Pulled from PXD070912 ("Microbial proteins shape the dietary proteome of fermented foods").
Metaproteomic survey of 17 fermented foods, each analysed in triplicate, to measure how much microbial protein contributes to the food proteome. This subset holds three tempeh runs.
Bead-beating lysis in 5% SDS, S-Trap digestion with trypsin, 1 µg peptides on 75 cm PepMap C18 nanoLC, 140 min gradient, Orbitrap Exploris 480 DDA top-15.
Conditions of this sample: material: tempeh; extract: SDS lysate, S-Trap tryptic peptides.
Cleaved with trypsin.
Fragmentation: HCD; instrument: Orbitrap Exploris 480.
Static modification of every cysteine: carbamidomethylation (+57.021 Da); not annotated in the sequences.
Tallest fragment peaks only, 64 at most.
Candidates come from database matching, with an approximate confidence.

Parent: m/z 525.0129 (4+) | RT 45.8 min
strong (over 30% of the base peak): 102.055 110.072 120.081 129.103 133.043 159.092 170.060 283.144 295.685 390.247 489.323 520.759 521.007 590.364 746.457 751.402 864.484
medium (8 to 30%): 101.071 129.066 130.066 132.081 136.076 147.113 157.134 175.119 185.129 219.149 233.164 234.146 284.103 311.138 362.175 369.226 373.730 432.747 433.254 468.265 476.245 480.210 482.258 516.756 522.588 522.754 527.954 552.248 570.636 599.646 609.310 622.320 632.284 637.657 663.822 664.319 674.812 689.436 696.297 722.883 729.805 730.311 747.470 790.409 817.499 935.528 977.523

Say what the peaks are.
imm Q 101.07
imm E 102.06
imm H 110.07
imm C(cam) 133.04
imm W 159.09
y1 175.12
b2-NH3 284.10
y5++ 295.69
y7++ 373.73
y3 390.25
y13+++ 482.26
y4 489.32
precursor-NH3++++ 520.76
precursor-NH3++++ isotope 521.01
y14+++ 527.95
b9-NH3++ 552.25
y15+++ 570.64
y5 590.36
y16+++ 599.65
y17+++ 637.66
y6 689.44
b12-NH3++ 696.30
y13++ 722.88
y7 746.46
y8 817.50
y9 977.52

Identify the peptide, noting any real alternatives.
1. WNSQHPELQCAGVTVSKR (99%)

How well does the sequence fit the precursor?
Theory gives m/z 525.0128; the error is then +0.2 ppm.

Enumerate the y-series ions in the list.
y1, y3, y4, y5, y6, y7, y8, y9, y13, y14, y15, y16 and y17.

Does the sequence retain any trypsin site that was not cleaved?
The missed-cleavage count is 1, with no cut after K17.

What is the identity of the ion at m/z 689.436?
The ion y6 gives the peak at m/z 689.436; it corresponds to the last 6 residues (VTVSKR), charge 1+.